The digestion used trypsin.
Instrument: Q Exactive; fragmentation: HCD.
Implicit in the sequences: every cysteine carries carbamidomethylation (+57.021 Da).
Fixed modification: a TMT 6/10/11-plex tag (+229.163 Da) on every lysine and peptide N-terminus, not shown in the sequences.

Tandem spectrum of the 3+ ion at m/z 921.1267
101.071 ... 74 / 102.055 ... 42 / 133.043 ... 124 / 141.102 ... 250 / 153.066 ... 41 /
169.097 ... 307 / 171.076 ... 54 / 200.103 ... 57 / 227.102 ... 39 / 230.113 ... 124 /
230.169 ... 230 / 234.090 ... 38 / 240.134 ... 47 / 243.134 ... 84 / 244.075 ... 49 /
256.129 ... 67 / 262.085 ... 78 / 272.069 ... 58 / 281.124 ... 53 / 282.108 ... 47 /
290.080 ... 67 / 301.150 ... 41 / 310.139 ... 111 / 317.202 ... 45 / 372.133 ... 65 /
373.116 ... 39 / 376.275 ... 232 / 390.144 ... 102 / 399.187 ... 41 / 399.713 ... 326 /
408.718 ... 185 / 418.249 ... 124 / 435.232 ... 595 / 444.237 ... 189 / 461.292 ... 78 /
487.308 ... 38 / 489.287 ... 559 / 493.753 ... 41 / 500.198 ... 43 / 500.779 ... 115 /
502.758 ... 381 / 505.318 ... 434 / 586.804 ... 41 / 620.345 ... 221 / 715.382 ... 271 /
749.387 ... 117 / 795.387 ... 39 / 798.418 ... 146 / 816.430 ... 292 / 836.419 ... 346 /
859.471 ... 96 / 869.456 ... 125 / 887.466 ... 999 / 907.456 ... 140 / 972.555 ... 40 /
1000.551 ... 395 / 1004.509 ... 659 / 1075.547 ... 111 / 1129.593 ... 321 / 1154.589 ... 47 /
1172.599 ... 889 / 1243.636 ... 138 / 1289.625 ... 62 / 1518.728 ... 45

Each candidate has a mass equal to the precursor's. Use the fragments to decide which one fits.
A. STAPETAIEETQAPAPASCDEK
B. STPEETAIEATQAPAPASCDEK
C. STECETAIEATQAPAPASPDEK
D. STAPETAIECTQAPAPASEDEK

Option: D; peptide: STAPETAIECTQAPAPASEDEK. In terms of matched b and y ions, the counts are 11 for A, 5 for B, 5 for C and 22 for D.

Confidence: 99%
Fragment matches: imm(Q) = 101.071, imm(E) = 102.055, imm(C(cam)) = 133.043, AP-CO internal = 141.102, AP internal = 169.097, QA internal = 200.103, PE internal = 227.102, TQ internal = 230.113, cleaved tag = 230.169, CT-CO internal = 234.090, APA internal = 240.134, IE internal = 243.134, CT-H2O internal = 244.075, PAS internal = 256.129, CT internal = 262.085, EC-H2O internal = 272.069, EC internal = 290.080, TQA internal = 301.150, b1 = 317.202, CTQ-H2O internal = 372.133, y1 = 376.275, CTQ internal = 390.144, TAPE internal = 399.187, b2 = 418.249, a3 = 461.292, y2-H2O = 487.308, b3 = 489.287, y7-H2O^2 = 493.753, PASED internal = 500.198, y7^2 = 502.758, y2 = 505.318, y9^2 = 586.804, y3 = 620.345, b5 = 715.382, y4 = 749.387, b6-H2O = 798.418, b6 = 816.430, y5 = 836.419, a7 = 859.471, b7-H2O = 869.456, b7 = 887.466, y6 = 907.456, a8 = 972.555, b8 = 1000.551, y7 = 1004.509, y8 = 1075.547, b9 = 1129.593, y9-H2O = 1154.589, y9 = 1172.599, y10 = 1243.636, b10 = 1289.625, b12 = 1518.728